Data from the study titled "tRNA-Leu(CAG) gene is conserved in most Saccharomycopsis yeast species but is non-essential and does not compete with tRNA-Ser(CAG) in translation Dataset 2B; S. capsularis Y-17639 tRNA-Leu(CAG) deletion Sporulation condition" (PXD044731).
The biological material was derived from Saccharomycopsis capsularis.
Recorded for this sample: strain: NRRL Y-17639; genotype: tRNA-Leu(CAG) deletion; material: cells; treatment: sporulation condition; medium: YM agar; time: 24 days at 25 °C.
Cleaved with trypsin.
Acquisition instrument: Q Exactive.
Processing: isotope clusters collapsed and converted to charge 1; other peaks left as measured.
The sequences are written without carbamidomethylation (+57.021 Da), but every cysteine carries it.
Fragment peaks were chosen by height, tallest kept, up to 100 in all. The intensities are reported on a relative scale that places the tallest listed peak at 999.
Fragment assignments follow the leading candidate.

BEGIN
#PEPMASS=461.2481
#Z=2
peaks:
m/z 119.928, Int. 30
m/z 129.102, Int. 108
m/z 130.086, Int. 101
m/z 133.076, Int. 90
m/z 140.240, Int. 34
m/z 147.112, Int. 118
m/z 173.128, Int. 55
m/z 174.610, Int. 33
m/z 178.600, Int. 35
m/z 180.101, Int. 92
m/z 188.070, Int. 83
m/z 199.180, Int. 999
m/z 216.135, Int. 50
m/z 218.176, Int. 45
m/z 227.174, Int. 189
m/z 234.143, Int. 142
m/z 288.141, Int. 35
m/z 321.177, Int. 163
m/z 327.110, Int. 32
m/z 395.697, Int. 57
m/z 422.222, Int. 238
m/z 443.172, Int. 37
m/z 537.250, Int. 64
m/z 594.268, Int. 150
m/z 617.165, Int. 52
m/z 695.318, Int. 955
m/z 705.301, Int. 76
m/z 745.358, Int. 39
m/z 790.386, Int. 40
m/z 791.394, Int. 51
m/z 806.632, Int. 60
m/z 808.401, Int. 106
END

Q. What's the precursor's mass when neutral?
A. Result 920.482 Da; calc: (m/z − 1.00728) × 2.

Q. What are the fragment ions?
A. 147.11 y1 +K; 234.14 y2 +S; 321.18 y3 +S; 422.22 y4 +T; 537.25 y5 +D; 594.27 y6 +G; 695.32 y7 +T; 808.40 y8 +L; 227.17 b2 +IL; 129.10 y1-H2O; 130.09 y1-NH3; 216.14 y2-H2O; 790.39 y8-H2O; 395.70 y8-H2O++; 199.18 a2

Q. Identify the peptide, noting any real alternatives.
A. ILTGDTSSK
Certainty: 99%

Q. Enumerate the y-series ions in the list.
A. y1, y2, y3, y4, y5, y6, y7 and y8.

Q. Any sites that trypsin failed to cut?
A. Count: 0.

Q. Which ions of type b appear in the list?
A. b2.

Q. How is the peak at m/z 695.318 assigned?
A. Peak m/z 695.318 -> y7: the last 7 residues (TGDTSSK), charge 1+.